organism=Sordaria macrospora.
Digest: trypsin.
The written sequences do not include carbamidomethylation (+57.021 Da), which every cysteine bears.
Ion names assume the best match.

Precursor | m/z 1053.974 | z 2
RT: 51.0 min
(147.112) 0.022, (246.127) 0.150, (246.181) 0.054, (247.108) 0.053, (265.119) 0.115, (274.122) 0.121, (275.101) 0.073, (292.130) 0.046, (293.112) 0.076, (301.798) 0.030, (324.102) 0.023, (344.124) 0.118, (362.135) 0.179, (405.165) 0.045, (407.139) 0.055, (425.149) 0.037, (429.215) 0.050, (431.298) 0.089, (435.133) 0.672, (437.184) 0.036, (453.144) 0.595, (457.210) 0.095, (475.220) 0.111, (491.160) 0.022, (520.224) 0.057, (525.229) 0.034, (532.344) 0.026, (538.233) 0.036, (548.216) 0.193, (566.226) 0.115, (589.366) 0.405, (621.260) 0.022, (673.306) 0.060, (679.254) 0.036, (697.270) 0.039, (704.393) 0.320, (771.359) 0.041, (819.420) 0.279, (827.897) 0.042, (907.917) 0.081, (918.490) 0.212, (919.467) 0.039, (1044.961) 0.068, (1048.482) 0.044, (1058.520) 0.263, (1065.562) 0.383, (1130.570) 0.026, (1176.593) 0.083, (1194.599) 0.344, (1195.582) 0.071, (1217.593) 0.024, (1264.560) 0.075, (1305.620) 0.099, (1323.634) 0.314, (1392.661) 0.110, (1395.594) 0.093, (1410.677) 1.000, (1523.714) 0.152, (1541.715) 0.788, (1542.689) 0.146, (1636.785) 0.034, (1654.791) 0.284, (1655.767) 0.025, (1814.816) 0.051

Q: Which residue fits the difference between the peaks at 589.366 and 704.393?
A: Spacing 115.027 -> aspartate (D), residue mass 115.027.

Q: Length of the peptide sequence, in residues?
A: Length: 18 residues.

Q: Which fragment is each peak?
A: {"y1": 147.112, "int(CI-CO)": 246.127, "y2": 246.181, "a2": 265.119, "int(CI)": 274.122, "b2-H2O": 275.101, "b2": 293.112, "int(YC)": 324.102, "int(CIM)": 405.165, "a3": 425.149, "y4": 431.298, "b3-H2O": 435.133, "int(YCI)": 437.184, "b3": 453.144, "y5": 532.344, "a4": 538.233, "b4-H2O": 548.216, "b4": 566.226, "y6": 589.366, "b5-H2O": 679.254, "b5": 697.270, "y7": 704.393, "y14++": 771.359, "y8": 819.420, "y15++": 827.897, "y16++": 907.917, "y9": 918.490, "precursor-H2O++": 1044.961, "y10": 1065.562, "y11-H2O": 1176.593, "y11": 1194.599, "y12-H2O": 1305.620, "y12": 1323.634, "y13-H2O": 1392.661, "y13": 1410.677, "y14-H2O": 1523.714, "y14": 1541.715, "y15-H2O": 1636.785, "y15": 1654.791, "y16": 1814.816}

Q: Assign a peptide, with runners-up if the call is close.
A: {"EYCIMSEEFVDDGTGKVK": "99%"}

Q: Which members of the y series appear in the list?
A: y1, y2, y4, y5, y6, y7, y8, y9, y10, y11, y12, y13, y14, y15 and y16.